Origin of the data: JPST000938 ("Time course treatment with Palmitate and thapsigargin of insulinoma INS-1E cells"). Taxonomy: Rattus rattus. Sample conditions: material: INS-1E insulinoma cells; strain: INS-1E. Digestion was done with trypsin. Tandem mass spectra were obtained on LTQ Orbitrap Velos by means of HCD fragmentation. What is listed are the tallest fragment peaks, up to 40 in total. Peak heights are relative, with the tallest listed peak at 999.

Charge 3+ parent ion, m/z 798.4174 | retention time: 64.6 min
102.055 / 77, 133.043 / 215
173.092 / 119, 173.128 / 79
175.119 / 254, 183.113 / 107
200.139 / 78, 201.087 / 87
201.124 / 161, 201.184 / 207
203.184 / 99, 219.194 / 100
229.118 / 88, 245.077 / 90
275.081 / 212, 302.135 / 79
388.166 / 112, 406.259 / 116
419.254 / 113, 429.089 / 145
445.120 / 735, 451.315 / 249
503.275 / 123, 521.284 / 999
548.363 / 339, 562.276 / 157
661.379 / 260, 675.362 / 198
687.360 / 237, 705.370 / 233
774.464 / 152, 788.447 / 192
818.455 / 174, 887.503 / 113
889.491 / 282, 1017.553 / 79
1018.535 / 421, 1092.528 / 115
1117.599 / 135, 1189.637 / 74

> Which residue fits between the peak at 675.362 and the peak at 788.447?
A gap of 113.085 fits leucine or isoleucine (L/I), residue mass 113.084.

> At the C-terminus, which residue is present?
Arginine, written R.

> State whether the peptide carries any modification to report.
Yes. Modification entry: an iTRAQ 8-plex tag on the N-terminus, carbamidomethylation on C6 and carbamidomethylation on C16.

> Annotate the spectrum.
[(175.119, "y1 +R"), (562.276, "y4 +NC(cam)L"), (675.362, "y5 +L"), (788.447, "y6 +L"), (887.503, "y7 +V"), (406.259, "b1 +(itraq8)-T"), (521.284, "b2 +D"), (705.370, "b4 +PS"), (818.455, "b5 +L"), (1092.528, "b7 +C(cam)N"), (503.275, "b2-H2O"), (687.360, "b4-H2O"), (302.135, "TAE internal"), (388.166, "LC(cam)N internal"), (102.055, "imm E"), (133.043, "imm C(cam)")]

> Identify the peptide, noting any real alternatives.
(itraq8)-TDPSLC(cam)NITAEVLLNC(cam)LR (99%)

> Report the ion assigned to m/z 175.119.
m/z 175.119 corresponds to y1, i.e. the last residue (R), charge 1+.

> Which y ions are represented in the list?
y1, y4, y5, y6 and y7.

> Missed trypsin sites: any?
None were missed.